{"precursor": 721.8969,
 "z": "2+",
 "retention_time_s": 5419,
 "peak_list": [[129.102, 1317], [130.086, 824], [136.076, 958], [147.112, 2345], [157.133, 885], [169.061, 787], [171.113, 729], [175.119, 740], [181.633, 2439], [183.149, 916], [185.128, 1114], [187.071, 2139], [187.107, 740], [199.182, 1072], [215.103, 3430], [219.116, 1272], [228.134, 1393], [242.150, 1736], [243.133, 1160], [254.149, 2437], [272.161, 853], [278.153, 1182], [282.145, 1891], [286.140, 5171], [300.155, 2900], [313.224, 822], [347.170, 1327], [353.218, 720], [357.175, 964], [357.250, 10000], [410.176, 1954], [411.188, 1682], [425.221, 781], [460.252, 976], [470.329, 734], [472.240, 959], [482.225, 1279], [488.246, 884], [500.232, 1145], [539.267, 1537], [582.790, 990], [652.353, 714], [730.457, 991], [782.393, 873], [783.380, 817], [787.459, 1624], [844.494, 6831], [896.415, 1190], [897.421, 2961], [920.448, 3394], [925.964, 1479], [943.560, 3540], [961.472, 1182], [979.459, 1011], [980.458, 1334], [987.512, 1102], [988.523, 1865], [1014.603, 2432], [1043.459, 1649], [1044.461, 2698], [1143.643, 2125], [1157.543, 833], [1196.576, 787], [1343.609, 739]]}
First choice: EGIEAVGGPYIPLK
Assignment confidence: 0.99
Modifications: none
Residues whose order the peaks leave open: E1-G2, P9-Y10, P12-L13
Assigned peaks:
  147.112 y1
  357.250 y3
  470.329 y4
  730.457 y6
  787.459 y7
  844.494 y8
  943.560 y9
  1014.603 y10
  1143.643 y11
  187.071 b2
  300.155 b3
  500.232 b5
  129.102 y1-H2O
  130.086 y1-NH3
  169.061 b2-H2O
  282.145 b3-H2O
  411.188 b4-H2O
  482.225 b5-H2O
  272.161 a3
  472.240 a5
  171.113 int. GI
  228.134 int. AVG
  243.133 int. IE
  357.175 int. EAVG
  136.076 imm Y
Another precursor seems to contribute: VDALM(ox)DEINFMK, 2+, precursor 721.34. Ions: b2 215.103, y2 278.153, b3 286.140, y3 425.221, y4 539.267, y7 896.415, y8 1043.459

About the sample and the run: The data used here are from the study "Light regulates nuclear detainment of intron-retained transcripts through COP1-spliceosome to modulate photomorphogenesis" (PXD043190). Organism(s): Arabidopsis thaliana. Experimental condition: genotype: DCS1 overexpression (YFP tag); treatment: immunoprecipitation bait DCS1 (YFP tag). The peptides come from proteins digested with trypsin. Acquisition details: instrument Orbitrap Fusion, fragmentation HCD.